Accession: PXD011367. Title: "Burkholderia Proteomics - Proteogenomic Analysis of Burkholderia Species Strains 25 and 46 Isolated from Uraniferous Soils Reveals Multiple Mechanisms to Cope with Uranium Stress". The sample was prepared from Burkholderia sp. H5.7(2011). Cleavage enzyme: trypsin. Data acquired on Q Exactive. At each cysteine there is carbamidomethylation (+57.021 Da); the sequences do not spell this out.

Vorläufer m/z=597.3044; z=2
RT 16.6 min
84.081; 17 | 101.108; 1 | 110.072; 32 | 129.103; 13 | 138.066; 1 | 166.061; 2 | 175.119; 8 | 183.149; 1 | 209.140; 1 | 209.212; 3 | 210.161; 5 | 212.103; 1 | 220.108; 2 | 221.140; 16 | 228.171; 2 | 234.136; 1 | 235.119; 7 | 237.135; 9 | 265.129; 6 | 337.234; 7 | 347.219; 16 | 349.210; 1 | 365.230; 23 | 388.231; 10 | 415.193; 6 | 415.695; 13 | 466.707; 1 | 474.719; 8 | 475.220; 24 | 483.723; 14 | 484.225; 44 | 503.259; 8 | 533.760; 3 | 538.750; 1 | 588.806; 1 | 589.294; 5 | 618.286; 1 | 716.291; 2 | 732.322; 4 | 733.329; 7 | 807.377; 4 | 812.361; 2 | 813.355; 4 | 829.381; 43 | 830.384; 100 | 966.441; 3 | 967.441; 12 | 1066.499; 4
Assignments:
| m/z | ion |
|---|---|
| 829.381 | y7 |
| 110.072 | H immonium |
| 365.230 | b3 |
| 84.081 | K-NH3 immonium |
| 347.219 | b3-H2O |
| 483.723 | y8 2+ |
| 388.231 | y3 |
| 175.119 | y1 |
| 474.719 | y8-H2O 2+ |
| 503.259 | y4 |
| 337.234 | a3 |
| 415.193 | y7 2+ |
| 210.161 | b2-H2O |
| 732.322 | y6 |
| 966.441 | y8 |
| 228.171 | b2 |
| 812.361 | y7-NH3 |
| 618.286 | y5 |
| 101.108 | a1 |
Ranking:
#1 KVHPNDDVNR (99%)
PTMs: none
Monoisotopic mass: 1192.5949 Da
Mass error: -0.5 ppm
Explained intensity: 42%
Bonds covered: 7 of 9
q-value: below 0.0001
Order not shown by the fragments: K1-V2, V8-N9